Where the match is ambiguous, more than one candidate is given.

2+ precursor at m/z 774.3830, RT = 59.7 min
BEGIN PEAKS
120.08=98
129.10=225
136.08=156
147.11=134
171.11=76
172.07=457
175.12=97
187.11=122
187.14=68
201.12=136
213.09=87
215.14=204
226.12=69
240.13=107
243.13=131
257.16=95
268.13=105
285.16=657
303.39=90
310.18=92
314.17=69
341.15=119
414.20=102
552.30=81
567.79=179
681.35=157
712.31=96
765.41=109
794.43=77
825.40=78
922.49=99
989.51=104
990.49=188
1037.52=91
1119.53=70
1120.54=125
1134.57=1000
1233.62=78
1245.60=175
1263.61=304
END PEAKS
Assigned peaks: 147.11 (y1) | 310.18 (y2) | 552.30 (y4) | 681.35 (y5) | 794.43 (y6) | 922.49 (y7) | 1037.52 (y8) | 1134.57 (y9) | 567.79 (y9++) | 1263.61 (y10) | 172.07 (b2) | 285.16 (b3) | 414.20 (b4) | 129.10 (y1-H2O) | 1245.60 (y10-H2O) | 268.13 (b3-NH3) | 257.16 (a3) | 171.11 (internal-GI) | 213.09 (internal-PD) | 215.14 (internal-IE-CO) | 243.13 (internal-IE) | 341.15 (internal-PDQ) | 712.31 (internal-PDQIEE) | 136.08 (Y immonium)
Peptide: NGIEPDQIEELYK
Match probability: 0.99
PTMs: none
Molecular formula: C68H106N16O25
Error: -0.0 ppm
Explained intensity: 75%
Bonds covered: 10 of 12
Measured neutral mass: 1546.751 Da

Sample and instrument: Proteins were proteolysed with trypsin. Fragmentation mode: HCD.